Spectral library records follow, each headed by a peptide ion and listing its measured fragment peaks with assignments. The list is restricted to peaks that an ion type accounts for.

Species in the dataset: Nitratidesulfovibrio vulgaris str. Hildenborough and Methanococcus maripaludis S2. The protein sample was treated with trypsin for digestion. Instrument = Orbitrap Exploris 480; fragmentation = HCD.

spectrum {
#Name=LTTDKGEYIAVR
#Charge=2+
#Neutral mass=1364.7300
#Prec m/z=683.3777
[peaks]
	ion at 175.120, 131 "y1+"
	ion at 187.145, 154 "a2+"
	ion at 197.129, 76 "b2-H2O+"
	ion at 215.140, 161 "b2+"
	ion at 217.083, 19 "int. TD"
	ion at 244.130, 86 "int. DK"
	ion at 274.188, 24 "y2+"
	ion at 298.177, 75 "b3-H2O+"
	ion at 300.119, 17 "int. TTD-H2O"
	ion at 318.131, 34 "int. TTD"
	ion at 327.168, 47 "int. TDK-H2O"
	ion at 345.178, 56 "int. TDK"
	ion at 345.227, 85 "y3+"
	ion at 413.205, 34 "b4-H2O+"
	ion at 431.216, 78 "b4+"
	ion at 446.227, 23 "int. TTDK"
	ion at 458.312, 70 "y4+"
	ion at 459.759, 22 "y8-NH3++"
	ion at 468.271, 227 "y8++"
	ion at 525.785, 130 "y9++"
	ion at 541.301, 19 "b5-H2O+"
	ion at 559.309, 35 "b5+"
	ion at 567.304, 111 "y10-H2O++"
	ion at 576.309, 472 "y10++"
	ion at 616.338, 25 "b6+"
	ion at 617.827, 64 "y11-H2O++"
	ion at 621.375, 183 "y5+"
	ion at 626.833, 446 "y11++"
	ion at 674.370, 308 "prec-H2O++"
	ion at 745.374, 40 "b7+"
	ion at 750.418, 123 "y6+"
	ion at 807.439, 999 "y7+"
	ion at 908.441, 31 "b8+"
	ion at 935.536, 278 "y8+"
	ion at 1021.525, 26 "b9+"
	ion at 1050.562, 254 "y9+"
	ion at 1151.611, 312 "y10+"
	ion at 1191.635, 21 "b11+"
	ion at 1252.658, 42 "y11+"
}
P(correct): 0.99

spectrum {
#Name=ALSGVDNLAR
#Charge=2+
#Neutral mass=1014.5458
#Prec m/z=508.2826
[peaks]
	ion at 112.088, 39 "Imm-R-NH3"
	ion at 157.134, 520 "a2+"
	ion at 158.093, 57 "y1-NH3+"
	ion at 175.120, 419 "y1+"
	ion at 185.129, 212 "b2+"
	ion at 246.157, 439 "y2+"
	ion at 473.288, 141 "y4+"
	ion at 588.312, 333 "y5+"
	ion at 687.379, 57 "y6+"
	ion at 744.403, 254 "y7+"
	ion at 813.430, 37 "y8-H2O+"
	ion at 831.435, 999 "y8+"
	ion at 841.444, 34 "b9+"
}
P(correct): 0.99

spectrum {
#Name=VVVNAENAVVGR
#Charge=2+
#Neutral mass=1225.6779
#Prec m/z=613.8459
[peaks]
	ion at 102.055, 53 "Imm-E"
	ion at 171.150, 999 "a2+"
	ion at 175.119, 256 "y1+"
	ion at 186.086, 51 "int. NA"
	ion at 199.145, 965 "b2+"
	ion at 214.120, 108 "int. VN"
	ion at 232.141, 187 "y2+"
	ion at 285.154, 63 "int. VNA"
	ion at 298.214, 89 "b3+"
	ion at 331.209, 171 "y3+"
	ion at 430.279, 183 "y4+"
	ion at 501.315, 165 "y5+"
	ion at 605.335, 62 "prec-NH3++"
	ion at 744.402, 520 "y7+"
	ion at 815.440, 498 "y8+"
	ion at 912.458, 91 "y9-NH3+"
	ion at 913.454, 100 "y9-NH3+ isotope"
	ion at 929.483, 614 "y9+"
	ion at 1011.525, 101 "y10-NH3+"
	ion at 1028.551, 584 "y10+"
}
P(correct): 0.99